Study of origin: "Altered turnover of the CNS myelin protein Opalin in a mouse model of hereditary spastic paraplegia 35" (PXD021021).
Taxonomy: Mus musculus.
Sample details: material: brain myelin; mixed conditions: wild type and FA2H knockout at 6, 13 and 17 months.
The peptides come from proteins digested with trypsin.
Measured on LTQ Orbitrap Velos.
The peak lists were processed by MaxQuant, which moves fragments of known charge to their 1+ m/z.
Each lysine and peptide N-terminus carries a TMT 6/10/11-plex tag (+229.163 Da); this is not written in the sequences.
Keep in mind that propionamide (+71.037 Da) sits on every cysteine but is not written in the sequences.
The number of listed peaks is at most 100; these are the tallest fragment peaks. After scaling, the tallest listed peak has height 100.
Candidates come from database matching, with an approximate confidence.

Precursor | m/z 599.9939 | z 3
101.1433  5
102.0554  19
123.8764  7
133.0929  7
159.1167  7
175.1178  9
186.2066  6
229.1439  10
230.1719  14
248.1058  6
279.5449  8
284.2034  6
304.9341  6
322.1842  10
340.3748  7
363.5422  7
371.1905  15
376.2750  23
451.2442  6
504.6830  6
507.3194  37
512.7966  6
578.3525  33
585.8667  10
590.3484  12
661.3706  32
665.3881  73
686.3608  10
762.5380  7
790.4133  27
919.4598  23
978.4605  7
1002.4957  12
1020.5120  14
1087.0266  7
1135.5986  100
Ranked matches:
1. ASTTAEETISAMK - almost certain
Modified residues: only the fixed ones | Molecular formula: C70[13C]8H134N16[15N]2O27S | Calculated mass: 1796.9596 Da | Explained intensity: 52% | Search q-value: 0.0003 | Protein's organism: Mus musculus | Order not fixed by the main ion series: A1-A5
Fragment ions:
y4: 665.3881
y2: 507.3194
y3: 578.3525
b5: 661.3706
b6: 790.4133
b7: 919.4598
y1: 376.2750
imm. E: 102.0554
whole tag: 230.1719
b8: 1020.5120
b8-H2O: 1002.4957